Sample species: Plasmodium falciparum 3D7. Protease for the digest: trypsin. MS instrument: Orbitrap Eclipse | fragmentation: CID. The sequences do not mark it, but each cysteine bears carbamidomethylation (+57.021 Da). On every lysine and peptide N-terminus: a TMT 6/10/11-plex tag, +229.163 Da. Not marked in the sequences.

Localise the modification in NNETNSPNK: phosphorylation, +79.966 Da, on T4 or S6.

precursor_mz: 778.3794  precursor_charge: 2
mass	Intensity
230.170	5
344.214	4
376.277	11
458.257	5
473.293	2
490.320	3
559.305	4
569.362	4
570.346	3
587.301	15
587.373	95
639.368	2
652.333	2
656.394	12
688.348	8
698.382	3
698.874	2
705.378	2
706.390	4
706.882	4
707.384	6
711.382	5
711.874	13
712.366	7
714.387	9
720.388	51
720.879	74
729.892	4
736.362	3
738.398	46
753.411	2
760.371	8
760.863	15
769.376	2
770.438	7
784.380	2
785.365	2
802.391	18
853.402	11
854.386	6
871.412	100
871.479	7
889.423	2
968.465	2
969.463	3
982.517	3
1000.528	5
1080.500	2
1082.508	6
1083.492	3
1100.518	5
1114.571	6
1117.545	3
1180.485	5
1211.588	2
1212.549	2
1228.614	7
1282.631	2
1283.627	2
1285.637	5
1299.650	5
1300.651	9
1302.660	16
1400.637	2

The assignment to S6 agrees with b4 at 688.348 and b5 at 802.391, while the assignment to T4 does not. Site assignment: S6 (NNETNS(+79.97)PNK).

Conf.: very high
Explained peaks: 230.170: tag ion; 344.214: b1; 376.277: y1; 458.257: b2; 473.293: y2-NH3; 490.320: y2; 559.305: a3; 569.362: y3-H2O; 570.346: y3-NH3; 587.301: b3; 587.373: y3; 656.394: y4-H3PO4; 688.348: b4; 736.362: y4-H2O; 769.376: prec-H2O^2; 770.438: y5-H3PO4; 784.380: b5-H2O; 785.365: b5-NH3; 802.391: b5; 871.412: b6-H3PO4; 871.479: y6-H3PO4; 968.465: b7-H3PO4; 969.463: y6; 1000.528: y7-H3PO4; 1080.500: y7-H2O; 1082.508: b8-H3PO4; 1114.571: y8-H3PO4; 1180.485: b8; 1212.549: y8